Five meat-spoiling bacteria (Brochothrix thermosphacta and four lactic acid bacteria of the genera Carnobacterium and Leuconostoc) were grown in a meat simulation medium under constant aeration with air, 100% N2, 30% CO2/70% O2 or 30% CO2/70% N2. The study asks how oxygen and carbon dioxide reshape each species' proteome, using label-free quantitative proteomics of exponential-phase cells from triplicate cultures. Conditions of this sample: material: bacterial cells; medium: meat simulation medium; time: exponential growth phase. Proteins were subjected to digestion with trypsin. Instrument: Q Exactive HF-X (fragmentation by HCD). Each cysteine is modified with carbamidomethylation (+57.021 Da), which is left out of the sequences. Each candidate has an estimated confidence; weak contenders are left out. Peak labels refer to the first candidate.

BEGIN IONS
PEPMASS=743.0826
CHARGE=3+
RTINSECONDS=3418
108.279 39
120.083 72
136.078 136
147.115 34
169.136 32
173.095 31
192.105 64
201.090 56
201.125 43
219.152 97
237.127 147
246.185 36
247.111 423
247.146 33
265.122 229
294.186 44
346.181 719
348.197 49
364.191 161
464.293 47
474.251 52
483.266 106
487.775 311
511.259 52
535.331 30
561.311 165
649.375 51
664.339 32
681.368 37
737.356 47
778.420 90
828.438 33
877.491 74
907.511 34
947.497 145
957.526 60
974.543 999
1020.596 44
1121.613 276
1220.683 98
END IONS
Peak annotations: 147.115 y1+ +K | 246.185 y2+ +V | 737.356 y6+ | 947.497 y8+ +PI | 474.251 y8++ | 957.526 y17++ | 201.090 b2+ +EA | 907.511 b9-H2O+ | 1020.596 b10-H2O+ | 173.095 a2+ | 120.083 immonium F
ID: EAITVRPGTLLEPINFDDVK
Confidence in the match: fairly high
Calculated mass: 2226.1896 Da | Error: +16.3 ppm | Explained intensity: 12% | Measured neutral mass: 2226.226 Da | Stretches of unproven order: E1-A2, T4-E12, P13-I14, N15-D18
Another precursor seems to contribute: YTVFPVENAGIFK (2+), giving 265.122 b2+ | 294.186 y2+ | 364.191 b3+ | 464.293 y4+ | 511.259 b4+ | 535.331 y5+ | 649.375 y6+ | 778.420 y7+ | 877.491 y8+ | 974.543 y9+ | 1121.613 y10+ | 1220.683 y11+